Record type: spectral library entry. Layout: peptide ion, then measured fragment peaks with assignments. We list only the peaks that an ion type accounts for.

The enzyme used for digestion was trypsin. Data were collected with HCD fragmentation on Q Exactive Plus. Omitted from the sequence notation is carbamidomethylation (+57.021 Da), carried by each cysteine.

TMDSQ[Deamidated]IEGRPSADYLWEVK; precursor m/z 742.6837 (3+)
159.090 530 immonium W
205.100 999 a(2)
233.094 222 b(2)
246.180 438 y(2)
314.097 98 int(DSQ[Deamidated]-H2O)
332.105 127 int(DSQ[Deamidated])
357.212 152 y(3)-H2O
375.225 127 y(3)
561.300 150 y(4)
710.865 159 y(12)++
711.361 200 y(12)++ iso1
775.381 180 y(13)++
831.921 183 y(14)++
832.427 247 y(14)++ iso1
837.448 167 y(6)
896.456 152 y(15)++
939.964 197 y(16)++
940.465 312 y(16)++ iso1
988.974 125 y(17)-NH3++
997.473 832 y(17)++
1207.606 144 y(10)
ID confidence: 98%

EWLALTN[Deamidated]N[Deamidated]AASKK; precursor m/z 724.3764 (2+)
102.055 170 a(1)
129.102 999 y(1)-H2O
130.086 288 y(1)-NH3
147.112 632 y(1)
159.092 139 immonium W
230.114 90 int(AAS)
288.134 465 a(2)
298.117 404 b(2)-H2O
316.126 526 b(2)
362.239 85 y(3)
411.202 574 b(3)-H2O
429.212 293 b(3)
482.234 124 b(4)-H2O
500.249 133 b(4)
504.313 531 y(5)
619.342 644 y(6)
715.855 113 precursor-NH3++
734.365 486 y(7)
817.397 106 y(8)-H2O
835.411 714 y(8)
930.478 102 y(9)-H2O
948.494 408 y(9)
1001.509 89 y(10)-H2O
1019.539 454 y(10)
1132.620 234 y(11)
ID confidence: 99%

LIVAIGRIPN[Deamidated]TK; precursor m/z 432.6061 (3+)
101.107 73 immonium K
112.086 65 immonium R-NH3
129.101 999 y(1)-H2O
130.085 381 y(1)-NH3
147.112 556 y(1)
199.179 554 a(2)
227.174 167 b(2)
230.148 55 y(2)-H2O
248.159 362 y(2)
450.264 50 y(8)++
485.784 66 y(9)++
535.314 110 y(10)++
786.438 66 y(7)
899.517 77 y(8)
970.549 77 y(9)
ID confidence: 95%

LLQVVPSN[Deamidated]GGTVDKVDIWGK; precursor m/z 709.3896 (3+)
147.112 833 y(1)
159.090 277 immonium W
187.107 195 y(2)-NH3
199.180 596 a(2)
204.134 338 y(2)
227.174 380 b(2)
258.144 222 int(GTV)
355.233 469 b(3)
390.213 201 y(3)
454.302 189 b(4)
503.301 165 y(4)
637.838 170 y(12)++
695.351 359 y(13)++
738.867 218 y(14)++
739.371 224 y(14)++ iso1
787.394 999 y(15)++
828.422 193 y(16)-NH3++
836.926 165 y(16)++
837.427 275 y(16)++ iso1
845.481 171 y(7)
942.501 337 y(8)-H2O
948.507 165 b(10)-H2O
960.505 256 y(8)
ID confidence: 98%

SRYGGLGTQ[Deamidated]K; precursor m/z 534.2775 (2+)
74.061 143 immonium T
84.081 720 immonium K-NH3
86.097 245 immonium L/I
101.108 75 immonium K
129.102 980 y(1)-H2O
130.086 603 y(1)-NH3
131.081 58 int(GT-CO)
136.076 136 immonium Y
141.066 90 int(GT-H2O)
147.113 999 y(1)
159.077 63 int(GT)
227.114 283 b(2)-NH3
244.140 95 b(2)
258.145 374 y(2)-H2O
276.154 195 y(2)
377.200 61 y(3)
416.215 69 y(4)-H2O
434.225 107 y(4)
521.245 130 b(5)
525.272 465 precursor-H2O++
634.328 313 b(6)
691.349 369 b(7)
764.404 325 a(8)
774.381 264 b(8)-H2O
792.400 318 b(8)
824.410 155 y(8)
893.441 453 a(9)
903.423 76 b(9)-H2O
921.438 503 b(9)
ID confidence: 99%